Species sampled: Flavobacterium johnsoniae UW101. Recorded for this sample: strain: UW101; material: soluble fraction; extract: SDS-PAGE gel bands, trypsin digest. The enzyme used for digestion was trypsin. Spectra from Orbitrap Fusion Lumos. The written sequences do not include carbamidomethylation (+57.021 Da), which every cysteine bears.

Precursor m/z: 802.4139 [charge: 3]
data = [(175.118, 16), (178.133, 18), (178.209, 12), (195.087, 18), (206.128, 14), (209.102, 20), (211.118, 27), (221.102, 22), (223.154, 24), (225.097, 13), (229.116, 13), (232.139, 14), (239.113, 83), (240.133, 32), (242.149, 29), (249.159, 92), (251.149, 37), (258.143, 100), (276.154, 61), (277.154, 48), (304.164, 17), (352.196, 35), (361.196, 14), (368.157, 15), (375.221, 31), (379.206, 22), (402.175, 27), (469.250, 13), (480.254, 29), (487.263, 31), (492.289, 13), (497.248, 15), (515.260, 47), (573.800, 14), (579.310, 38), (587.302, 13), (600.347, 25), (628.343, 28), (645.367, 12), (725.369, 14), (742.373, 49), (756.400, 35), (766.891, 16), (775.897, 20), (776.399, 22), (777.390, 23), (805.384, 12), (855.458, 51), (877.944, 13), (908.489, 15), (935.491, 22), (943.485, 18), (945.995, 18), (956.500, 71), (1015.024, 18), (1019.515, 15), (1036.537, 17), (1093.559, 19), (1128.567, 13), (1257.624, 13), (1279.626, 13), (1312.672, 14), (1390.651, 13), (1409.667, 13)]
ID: LYTHLQIKEDAHTLYGFVEK - 0.99
PTMs: none; Elemental formula: C112H169N27O32; Explained intensity: 77%; Cleavages seen: 12 of 19; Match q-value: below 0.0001; Protein's organism: Flavobacterium johnsoniae
Peak annotations: 276.154 = y2, 375.221 = y3, 579.310 = y5, 742.373 = y6, 855.458 = y7, 956.500 = y8, 1093.559 = y9, 1279.626 = y11, 945.995 = y16++, 277.154 = b2, 515.260 = b4, 628.343 = b5, 756.400 = b6, 1312.672 = b11, 725.369 = b12++, 775.897 = b13++, 258.143 = y2-H2O, 573.800 = y10-H2O++, 1390.651 = y12-H2O, 497.248 = b4-H2O, 766.891 = b13-H2O++, 249.159 = a2, 487.263 = a4, 600.347 = a5, 209.102 = internal AH, 211.118 = internal TH-CO, 221.102 = internal TH-H2O, 223.154 = internal HL-CO, 229.116 = internal VE, 239.113 = internal TH, 242.149 = internal LQ, 251.149 = internal HL, 304.164 = internal GFV, 352.196 = internal THL, 368.157 = internal YGF, 379.206 = internal HLQ, 402.175 = internal YTH, 480.254 = internal THLQ, 492.289 = internal HLQI, 776.399 = b13++ iso1